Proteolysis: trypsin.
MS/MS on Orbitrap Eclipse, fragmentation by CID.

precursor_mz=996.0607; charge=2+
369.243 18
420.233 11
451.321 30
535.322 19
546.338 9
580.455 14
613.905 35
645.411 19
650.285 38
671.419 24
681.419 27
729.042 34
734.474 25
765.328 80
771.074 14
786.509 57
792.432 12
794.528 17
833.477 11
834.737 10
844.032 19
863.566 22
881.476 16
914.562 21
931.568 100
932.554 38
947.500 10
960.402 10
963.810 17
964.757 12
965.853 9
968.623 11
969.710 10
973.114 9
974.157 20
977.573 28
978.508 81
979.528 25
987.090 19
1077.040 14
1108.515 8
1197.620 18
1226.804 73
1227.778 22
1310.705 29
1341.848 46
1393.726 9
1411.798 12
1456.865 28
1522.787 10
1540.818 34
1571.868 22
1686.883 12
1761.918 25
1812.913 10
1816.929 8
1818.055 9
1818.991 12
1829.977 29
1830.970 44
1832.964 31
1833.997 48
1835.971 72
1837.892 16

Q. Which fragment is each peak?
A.
420.233 b1
451.321 y1
613.905 y5++
650.285 b3
671.419 y6++
681.419 y3
765.328 b4
794.528 y4
987.090 prec-H2O++
1197.620 b5
1226.804 y5
1310.705 b6
1341.848 y6
1393.726 b7-H2O
1411.798 b7
1456.865 y7
1522.787 b8-H2O
1540.818 b8
1571.868 y8

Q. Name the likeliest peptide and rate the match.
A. [TMTpro]-N[Deamidated]DDDK[TMTpro]LTEK[TMTpro] - firm

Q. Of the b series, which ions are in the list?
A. b1, b3, b4, b5, b6, b7 and b8.